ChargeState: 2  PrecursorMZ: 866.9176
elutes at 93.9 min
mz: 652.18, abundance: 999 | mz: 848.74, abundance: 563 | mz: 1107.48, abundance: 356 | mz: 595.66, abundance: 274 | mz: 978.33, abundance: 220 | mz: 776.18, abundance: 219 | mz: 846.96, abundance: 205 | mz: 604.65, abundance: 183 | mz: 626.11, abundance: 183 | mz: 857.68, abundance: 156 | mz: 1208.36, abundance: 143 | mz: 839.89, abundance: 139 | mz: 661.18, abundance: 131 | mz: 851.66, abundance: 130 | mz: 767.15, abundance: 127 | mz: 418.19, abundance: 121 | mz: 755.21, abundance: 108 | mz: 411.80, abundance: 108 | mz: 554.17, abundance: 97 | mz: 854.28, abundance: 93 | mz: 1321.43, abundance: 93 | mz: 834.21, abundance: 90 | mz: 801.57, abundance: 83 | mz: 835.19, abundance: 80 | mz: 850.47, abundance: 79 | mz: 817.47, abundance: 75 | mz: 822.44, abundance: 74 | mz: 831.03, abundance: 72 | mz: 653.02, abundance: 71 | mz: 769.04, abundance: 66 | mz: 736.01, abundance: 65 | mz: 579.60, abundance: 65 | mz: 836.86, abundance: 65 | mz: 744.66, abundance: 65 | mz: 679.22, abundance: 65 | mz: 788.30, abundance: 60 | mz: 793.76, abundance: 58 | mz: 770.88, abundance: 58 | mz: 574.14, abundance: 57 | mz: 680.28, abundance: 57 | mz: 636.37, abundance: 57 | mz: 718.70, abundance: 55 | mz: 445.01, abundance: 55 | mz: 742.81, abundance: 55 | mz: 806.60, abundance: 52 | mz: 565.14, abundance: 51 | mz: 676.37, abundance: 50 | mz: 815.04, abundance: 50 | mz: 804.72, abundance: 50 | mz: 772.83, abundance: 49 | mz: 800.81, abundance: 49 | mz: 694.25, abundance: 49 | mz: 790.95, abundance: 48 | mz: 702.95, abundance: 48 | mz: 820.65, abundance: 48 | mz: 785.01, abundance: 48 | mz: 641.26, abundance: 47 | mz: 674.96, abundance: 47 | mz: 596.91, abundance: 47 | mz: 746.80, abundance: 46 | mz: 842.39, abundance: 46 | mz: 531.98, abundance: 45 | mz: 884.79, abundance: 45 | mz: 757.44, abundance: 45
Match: [TMTpro]-LNM[Oxidation]GEIETLDDY (confidence 0.99)
PTMs: a TMTpro tag on the N-terminus and oxidation on M3; Error: +0.5 ppm; Explained intensity: 24%; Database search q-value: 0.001; Source protein: GRB10-interacting GYF protein 2 (GIGYF2, Q6Y7W6); Protein positions: 1288-1299; Measured neutral mass: 1731.821 Da; Order not shown by the fragments: N2-M3, G4-I6, D10-Y12
Fragment ions: y(3) at 411.80, b(1) at 418.19, y(5) at 626.11, b(3)-18 at 661.18, b(3) at 679.22, y(6) at 755.21, precursor-18^2 at 857.68, b(6) at 978.33, b(7) at 1107.48, b(8) at 1208.36, b(9) at 1321.43

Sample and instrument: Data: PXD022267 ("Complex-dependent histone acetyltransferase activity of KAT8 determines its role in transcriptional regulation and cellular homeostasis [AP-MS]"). Biological source: Homo sapiens. Recorded for this sample: strain: THP-1; material: cells, anti-FLAG immunoprecipitate; treatment: anti-FLAG pull-down; mixed bait: parental, FLAG-KANSL2, FLAG-KANSL3, FLAG-KAT8. The proteins were cleaved with trypsin. MS/MS on Orbitrap Fusion Lumos, fragmentation by CID. Fragment tolerance: 0.5 m/z.